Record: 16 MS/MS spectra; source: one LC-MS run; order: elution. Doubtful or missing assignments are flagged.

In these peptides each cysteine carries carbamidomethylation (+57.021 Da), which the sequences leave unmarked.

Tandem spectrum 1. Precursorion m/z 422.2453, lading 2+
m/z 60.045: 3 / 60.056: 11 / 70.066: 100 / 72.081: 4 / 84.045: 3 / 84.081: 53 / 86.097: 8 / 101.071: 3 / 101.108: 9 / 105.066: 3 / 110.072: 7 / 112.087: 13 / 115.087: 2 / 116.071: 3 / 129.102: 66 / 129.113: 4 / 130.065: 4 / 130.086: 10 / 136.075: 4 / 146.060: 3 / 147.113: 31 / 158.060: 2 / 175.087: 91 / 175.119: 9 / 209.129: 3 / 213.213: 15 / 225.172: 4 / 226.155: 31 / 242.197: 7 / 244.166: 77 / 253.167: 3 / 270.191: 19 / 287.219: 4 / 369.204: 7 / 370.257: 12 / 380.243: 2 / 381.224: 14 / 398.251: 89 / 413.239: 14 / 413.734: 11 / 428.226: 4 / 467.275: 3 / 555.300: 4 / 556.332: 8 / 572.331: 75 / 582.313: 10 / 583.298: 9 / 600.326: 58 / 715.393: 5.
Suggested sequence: not identified
Precursor neutral mass: 842.476 Da

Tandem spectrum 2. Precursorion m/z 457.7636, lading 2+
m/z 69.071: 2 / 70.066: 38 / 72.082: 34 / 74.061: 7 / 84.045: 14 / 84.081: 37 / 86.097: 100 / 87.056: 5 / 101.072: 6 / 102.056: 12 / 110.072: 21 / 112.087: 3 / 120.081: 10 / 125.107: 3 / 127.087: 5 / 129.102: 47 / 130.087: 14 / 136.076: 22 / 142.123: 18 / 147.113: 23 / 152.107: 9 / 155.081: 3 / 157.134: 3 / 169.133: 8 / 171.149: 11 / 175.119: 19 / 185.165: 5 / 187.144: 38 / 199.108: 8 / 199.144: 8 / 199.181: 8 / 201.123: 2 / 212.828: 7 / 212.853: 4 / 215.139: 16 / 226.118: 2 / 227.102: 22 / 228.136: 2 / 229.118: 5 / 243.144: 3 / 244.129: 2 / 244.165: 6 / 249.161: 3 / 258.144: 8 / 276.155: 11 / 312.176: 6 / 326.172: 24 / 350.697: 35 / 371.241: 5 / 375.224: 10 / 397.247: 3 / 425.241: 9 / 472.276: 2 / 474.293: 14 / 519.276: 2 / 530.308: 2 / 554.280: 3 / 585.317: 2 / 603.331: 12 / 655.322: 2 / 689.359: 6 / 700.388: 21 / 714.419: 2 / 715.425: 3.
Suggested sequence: LTPEVVEK, probability 0.95
Formula: C41H71N9O14
Precursor neutral mass: 913.513 Da
Ions assigned: imm. P at 70.066; imm. V at 72.082; imm. T at 74.061; imm. E-H2O at 84.045; imm. K-NH3 at 84.081; imm. L/I at 86.097; imm. E at 102.056; y1-H2O at 129.102; y1-NH3 at 130.087; y1 at 147.113; int. VV-CO at 171.149; a2 at 187.144; int. TP at 199.108; int. VV at 199.144; int. EV-CO at 201.123; b2 at 215.139; int. PE at 227.102; int. EV at 229.118; y2-H2O at 258.144; y2 at 276.155; int. PEV at 326.172; y6 2+ at 350.697; y3 at 375.224; int. PEVV at 425.241; y4 at 474.293; int. PEVVE at 554.280; y5 at 603.331; y6 at 700.388

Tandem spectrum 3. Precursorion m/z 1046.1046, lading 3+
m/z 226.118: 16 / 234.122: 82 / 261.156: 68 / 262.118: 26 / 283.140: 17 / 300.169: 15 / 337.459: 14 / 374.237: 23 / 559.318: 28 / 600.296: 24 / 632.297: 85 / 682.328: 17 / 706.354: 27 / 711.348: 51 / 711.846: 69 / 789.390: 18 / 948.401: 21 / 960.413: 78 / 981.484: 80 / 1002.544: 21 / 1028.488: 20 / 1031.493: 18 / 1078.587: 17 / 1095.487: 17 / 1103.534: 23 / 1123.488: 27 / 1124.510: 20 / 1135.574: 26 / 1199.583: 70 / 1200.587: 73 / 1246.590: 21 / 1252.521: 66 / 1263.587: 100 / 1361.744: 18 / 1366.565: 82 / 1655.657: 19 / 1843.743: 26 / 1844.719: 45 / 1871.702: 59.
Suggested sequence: no reliable match
Precursor neutral mass: 3135.292 Da

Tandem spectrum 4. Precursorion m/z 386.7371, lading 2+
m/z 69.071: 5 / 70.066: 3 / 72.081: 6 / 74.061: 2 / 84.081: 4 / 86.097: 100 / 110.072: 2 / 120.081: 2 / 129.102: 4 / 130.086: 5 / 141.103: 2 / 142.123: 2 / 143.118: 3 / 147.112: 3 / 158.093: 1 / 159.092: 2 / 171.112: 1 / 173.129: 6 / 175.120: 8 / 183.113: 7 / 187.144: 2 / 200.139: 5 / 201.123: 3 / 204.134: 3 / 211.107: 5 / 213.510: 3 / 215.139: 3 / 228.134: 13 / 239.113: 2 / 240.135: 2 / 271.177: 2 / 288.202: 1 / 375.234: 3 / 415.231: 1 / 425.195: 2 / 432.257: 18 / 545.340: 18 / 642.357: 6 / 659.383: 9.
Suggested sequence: INLGSLR, probability 0.98
Formula: C33H61N11O10
Precursor neutral mass: 771.460 Da
Ions assigned: imm. L/I at 86.097; int. LG-CO at 143.118; y1-NH3 at 158.093; int. LG at 171.112; int. SL-CO at 173.129; y1 at 175.120; int. SL-H2O at 183.113; a2 at 200.139; int. SL at 201.123; b2-NH3 at 211.107; b2 at 228.134; y2-NH3 at 271.177; y2 at 288.202; y3 at 375.234; y4-NH3 at 415.231; y4 at 432.257; y5 at 545.340; y6-NH3 at 642.357; y6 at 659.383

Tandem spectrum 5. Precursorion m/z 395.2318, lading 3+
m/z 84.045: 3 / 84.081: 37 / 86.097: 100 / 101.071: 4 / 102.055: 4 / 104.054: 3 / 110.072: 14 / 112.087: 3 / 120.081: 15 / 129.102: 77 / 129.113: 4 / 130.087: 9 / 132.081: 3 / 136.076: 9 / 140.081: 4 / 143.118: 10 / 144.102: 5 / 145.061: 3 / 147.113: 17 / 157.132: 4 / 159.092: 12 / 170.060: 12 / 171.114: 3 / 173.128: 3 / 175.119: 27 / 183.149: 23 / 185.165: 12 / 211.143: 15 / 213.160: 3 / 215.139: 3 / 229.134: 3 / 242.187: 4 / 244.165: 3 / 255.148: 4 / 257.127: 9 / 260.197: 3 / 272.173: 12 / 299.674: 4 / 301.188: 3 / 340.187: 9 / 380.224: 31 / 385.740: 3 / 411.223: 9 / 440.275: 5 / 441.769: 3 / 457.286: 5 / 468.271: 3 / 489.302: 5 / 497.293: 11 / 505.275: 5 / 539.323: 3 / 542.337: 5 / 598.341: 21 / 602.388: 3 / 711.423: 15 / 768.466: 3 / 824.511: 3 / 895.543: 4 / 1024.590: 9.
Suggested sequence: no reliable match
Precursor neutral mass: 1182.674 Da

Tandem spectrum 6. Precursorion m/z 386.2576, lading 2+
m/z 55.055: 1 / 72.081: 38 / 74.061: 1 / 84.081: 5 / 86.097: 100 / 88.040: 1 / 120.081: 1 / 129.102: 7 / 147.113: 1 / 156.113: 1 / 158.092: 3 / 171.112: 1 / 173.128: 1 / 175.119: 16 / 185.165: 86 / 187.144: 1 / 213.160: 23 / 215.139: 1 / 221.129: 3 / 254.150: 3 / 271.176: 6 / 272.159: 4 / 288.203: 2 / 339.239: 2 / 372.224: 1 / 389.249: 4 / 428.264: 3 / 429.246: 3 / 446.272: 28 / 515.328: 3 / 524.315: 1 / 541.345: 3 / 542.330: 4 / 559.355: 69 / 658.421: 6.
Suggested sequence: LVLGTIR, probability 0.98
Formula: C35H66N10O9
Precursor neutral mass: 770.501 Da
Ions assigned: imm. V at 72.081; imm. T at 74.061; imm. L/I at 86.097; y1-NH3 at 158.092; int. LG at 171.112; y1 at 175.119; a2 at 185.165; int. TI-CO at 187.144; b2 at 213.160; int. TI at 215.139; int. LGT-H2O at 254.150; y2-NH3 at 271.176; int. LGT at 272.159; y2 at 288.203; y3-NH3 at 372.224; y3 at 389.249; y4-H2O at 428.264; y4-NH3 at 429.246; y4 at 446.272; y5-H2O at 541.345; y5-NH3 at 542.330; y5 at 559.355; y6 at 658.421

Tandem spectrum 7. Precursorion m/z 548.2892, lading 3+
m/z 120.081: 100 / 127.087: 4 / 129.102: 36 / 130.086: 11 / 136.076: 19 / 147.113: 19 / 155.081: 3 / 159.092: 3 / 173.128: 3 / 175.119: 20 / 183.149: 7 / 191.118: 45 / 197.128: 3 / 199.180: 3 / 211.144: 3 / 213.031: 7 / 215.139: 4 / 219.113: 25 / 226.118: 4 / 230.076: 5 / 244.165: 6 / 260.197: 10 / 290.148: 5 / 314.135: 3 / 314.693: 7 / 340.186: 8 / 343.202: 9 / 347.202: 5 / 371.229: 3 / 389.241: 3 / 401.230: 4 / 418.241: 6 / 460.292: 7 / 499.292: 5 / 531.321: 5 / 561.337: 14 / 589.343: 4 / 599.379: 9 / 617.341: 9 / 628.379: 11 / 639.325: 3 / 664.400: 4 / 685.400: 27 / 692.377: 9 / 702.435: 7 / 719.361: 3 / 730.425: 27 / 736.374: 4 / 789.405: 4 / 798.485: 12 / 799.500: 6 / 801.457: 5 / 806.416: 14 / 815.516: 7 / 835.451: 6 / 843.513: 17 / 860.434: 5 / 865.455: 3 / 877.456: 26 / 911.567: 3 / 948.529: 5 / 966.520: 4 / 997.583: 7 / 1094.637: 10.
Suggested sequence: FADNTPPVHAYAVLK, probability 0.80; else none of these, probability 0.20
Precursor neutral mass: 1641.846 Da
Ions assigned: imm. F at 120.081; y1-H2O at 129.102; y1-NH3 at 130.086; imm. Y at 136.076; y1 at 147.113; a2 at 191.118; b2 at 219.113; y2 at 260.197; y7 2+ at 401.230; y9 2+ at 499.292; y11-H2O 2+ at 589.343; int. PVHAYA at 639.325; y6 at 664.400; y7 at 801.457; y9 at 997.583; y10 at 1094.637
Another precursor seems to contribute: YTRPVIILGPLKDR [z=3] - y1 at 175.119; y2 at 290.148; y3 at 418.241; y4 at 531.321; b5 at 617.341; y5 at 628.379; y6 at 685.400; b6 at 730.425; y7 at 798.485; b7 at 843.513; y8 at 911.567

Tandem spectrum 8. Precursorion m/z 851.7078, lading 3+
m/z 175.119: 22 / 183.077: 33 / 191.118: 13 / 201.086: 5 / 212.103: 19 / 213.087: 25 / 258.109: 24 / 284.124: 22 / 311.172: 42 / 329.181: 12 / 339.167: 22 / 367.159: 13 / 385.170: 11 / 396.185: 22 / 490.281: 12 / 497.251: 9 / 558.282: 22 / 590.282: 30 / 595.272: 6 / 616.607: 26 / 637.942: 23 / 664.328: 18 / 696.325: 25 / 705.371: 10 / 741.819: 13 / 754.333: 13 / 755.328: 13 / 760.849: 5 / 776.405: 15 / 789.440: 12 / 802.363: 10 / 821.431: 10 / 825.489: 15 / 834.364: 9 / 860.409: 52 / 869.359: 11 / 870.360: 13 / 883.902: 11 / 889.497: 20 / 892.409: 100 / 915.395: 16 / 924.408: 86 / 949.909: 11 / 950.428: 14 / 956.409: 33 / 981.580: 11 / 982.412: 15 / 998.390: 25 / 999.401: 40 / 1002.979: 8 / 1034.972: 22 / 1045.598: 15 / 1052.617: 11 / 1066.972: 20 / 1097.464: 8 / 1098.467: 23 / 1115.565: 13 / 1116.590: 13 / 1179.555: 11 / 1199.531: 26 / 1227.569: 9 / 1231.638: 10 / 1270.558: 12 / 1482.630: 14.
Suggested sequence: no peptide assigned
Precursor neutral mass: 2552.102 Da

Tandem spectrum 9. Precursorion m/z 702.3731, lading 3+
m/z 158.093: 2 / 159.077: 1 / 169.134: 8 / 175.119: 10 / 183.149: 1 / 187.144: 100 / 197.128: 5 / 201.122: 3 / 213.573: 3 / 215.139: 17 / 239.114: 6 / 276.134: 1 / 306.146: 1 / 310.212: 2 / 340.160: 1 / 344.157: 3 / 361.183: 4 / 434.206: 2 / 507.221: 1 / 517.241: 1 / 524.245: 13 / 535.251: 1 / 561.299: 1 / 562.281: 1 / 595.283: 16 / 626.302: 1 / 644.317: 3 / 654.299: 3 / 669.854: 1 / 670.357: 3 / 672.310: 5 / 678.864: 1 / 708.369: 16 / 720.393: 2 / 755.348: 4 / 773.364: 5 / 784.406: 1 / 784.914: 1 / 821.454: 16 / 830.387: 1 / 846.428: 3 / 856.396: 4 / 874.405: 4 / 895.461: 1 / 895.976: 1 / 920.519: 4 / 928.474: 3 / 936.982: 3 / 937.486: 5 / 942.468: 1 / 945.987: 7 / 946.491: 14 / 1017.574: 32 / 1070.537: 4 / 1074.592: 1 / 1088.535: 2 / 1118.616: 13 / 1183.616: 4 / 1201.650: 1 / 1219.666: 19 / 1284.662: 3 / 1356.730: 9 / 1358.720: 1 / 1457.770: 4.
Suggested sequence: no reliable match
Precursor neutral mass: 2104.097 Da

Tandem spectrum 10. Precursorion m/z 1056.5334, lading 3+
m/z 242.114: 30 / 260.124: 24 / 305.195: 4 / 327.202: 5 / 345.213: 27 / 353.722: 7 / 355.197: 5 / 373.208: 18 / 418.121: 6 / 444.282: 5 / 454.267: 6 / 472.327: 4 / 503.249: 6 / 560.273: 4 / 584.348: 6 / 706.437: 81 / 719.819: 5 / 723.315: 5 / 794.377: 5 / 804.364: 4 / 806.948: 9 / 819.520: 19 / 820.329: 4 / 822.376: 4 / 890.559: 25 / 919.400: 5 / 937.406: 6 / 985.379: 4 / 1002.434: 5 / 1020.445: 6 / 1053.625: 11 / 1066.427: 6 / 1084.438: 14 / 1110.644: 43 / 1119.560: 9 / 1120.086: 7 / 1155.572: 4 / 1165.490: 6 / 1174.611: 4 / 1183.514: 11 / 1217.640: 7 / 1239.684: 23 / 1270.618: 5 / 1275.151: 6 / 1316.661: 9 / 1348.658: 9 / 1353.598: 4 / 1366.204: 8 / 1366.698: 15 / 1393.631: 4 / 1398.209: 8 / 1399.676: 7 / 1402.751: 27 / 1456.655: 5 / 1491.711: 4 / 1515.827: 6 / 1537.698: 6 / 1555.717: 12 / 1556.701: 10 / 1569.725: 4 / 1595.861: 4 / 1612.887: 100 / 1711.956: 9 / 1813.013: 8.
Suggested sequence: no reliable match
Precursor neutral mass: 3166.578 Da

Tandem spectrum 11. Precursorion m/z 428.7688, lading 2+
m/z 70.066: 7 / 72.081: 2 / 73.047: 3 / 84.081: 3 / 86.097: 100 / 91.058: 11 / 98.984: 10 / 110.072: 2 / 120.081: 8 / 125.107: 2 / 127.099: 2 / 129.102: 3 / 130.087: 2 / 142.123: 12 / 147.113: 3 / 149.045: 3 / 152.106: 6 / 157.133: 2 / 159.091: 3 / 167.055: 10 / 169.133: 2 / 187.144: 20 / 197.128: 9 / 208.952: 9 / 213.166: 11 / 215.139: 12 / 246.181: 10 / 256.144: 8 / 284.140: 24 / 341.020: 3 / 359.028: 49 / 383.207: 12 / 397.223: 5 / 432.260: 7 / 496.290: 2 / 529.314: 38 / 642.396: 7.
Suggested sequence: LTLPWVK, probability 0.90
Formula: C43H69N9O9
Precursor neutral mass: 855.523 Da
Ions assigned: imm. P at 70.066; imm. V at 72.081; imm. K-NH3 at 84.081; imm. L/I at 86.097; y1-H2O at 129.102; y1-NH3 at 130.087; y1 at 147.113; imm. W at 159.091; a2 at 187.144; b2-H2O at 197.128; b2 at 215.139; y2 at 246.181; int. PW-CO at 256.144; int. PW at 284.140; int. PWV at 383.207; int. LPW at 397.223; y3 at 432.260; int. LPWV at 496.290; y4 at 529.314; y5 at 642.396

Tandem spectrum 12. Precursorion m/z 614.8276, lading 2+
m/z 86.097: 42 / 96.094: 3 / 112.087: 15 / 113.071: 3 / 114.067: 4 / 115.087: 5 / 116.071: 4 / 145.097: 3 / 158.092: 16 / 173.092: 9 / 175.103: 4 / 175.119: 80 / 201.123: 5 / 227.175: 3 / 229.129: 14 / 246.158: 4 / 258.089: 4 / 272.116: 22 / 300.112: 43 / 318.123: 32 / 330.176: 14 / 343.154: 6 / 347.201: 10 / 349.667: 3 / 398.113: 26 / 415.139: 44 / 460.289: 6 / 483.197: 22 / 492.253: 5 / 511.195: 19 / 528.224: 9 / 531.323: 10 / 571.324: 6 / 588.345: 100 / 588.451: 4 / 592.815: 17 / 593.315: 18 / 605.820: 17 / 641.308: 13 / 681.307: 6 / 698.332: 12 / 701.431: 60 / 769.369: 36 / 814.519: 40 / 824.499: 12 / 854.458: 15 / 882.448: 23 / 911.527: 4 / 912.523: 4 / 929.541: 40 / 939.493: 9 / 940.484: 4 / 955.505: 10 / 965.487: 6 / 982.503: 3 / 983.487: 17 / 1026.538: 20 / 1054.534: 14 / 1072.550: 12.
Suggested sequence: unknown
Precursor neutral mass: 1227.641 Da

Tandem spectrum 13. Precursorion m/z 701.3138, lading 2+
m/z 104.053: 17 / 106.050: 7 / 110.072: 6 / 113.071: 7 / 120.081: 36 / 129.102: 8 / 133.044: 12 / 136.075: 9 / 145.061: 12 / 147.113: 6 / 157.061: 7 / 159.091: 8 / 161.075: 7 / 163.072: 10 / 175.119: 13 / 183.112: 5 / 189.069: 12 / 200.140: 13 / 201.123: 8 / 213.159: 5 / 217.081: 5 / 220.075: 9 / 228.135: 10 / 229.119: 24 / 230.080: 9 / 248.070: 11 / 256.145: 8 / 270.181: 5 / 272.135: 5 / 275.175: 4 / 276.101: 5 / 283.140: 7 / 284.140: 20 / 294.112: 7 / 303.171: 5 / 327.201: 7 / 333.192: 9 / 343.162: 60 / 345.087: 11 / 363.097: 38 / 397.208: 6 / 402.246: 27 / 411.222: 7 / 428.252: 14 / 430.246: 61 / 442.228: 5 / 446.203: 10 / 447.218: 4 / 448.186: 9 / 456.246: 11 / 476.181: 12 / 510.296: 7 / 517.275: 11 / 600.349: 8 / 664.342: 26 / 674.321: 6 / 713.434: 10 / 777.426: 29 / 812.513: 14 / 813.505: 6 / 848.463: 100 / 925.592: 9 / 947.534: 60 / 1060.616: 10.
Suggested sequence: unknown
Precursor neutral mass: 1400.613 Da
Seems to contain ions of: CSDLIVLGLPWK [z=2] - y1 at 147.113; b2 at 248.070; y2 at 333.192; b3 at 363.097; y3 at 430.246; b4 at 476.181; y5 at 600.349; y6 at 713.434; y8 at 925.592

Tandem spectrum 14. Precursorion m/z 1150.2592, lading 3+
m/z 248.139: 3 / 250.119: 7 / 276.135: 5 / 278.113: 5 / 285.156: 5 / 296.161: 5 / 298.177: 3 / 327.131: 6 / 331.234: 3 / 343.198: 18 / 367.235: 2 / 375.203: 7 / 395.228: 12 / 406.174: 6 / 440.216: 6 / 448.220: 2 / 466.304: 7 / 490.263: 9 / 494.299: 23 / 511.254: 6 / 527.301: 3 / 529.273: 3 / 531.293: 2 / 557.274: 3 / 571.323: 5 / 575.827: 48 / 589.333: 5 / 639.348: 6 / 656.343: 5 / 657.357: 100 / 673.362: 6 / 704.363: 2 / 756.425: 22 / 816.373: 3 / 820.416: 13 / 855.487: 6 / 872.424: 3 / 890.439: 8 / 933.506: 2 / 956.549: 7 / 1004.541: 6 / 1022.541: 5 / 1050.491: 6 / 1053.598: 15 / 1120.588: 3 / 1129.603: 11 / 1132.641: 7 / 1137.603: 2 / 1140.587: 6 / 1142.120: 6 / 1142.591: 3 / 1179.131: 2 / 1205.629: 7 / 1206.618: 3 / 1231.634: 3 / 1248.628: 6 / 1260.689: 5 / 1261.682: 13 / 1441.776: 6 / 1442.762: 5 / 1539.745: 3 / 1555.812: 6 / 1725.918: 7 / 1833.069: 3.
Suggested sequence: no confident match
Precursor neutral mass: 3447.756 Da

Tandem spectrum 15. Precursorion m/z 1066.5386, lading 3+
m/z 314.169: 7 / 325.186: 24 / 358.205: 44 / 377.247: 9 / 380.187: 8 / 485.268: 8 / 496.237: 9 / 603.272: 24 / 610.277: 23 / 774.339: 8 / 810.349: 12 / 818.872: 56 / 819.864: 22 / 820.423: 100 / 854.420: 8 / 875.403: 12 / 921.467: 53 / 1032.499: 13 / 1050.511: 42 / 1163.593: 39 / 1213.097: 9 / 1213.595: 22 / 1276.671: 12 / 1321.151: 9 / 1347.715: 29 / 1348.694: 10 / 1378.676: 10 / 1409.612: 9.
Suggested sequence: unidentified
Precursor neutral mass: 3196.594 Da

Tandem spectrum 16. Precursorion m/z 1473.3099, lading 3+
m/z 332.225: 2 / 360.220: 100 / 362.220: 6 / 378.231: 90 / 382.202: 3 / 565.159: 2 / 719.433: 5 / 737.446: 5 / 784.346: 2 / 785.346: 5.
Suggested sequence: unidentified
Precursor neutral mass: 4416.908 Da

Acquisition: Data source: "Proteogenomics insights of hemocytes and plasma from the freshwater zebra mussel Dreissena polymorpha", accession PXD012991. Sample species: Dreissena polymorpha. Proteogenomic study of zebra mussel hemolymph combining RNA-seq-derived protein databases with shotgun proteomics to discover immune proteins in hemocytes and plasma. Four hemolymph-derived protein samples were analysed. Enzymatic digestion was performed using trypsin. MS/MS acquired on Q Exactive.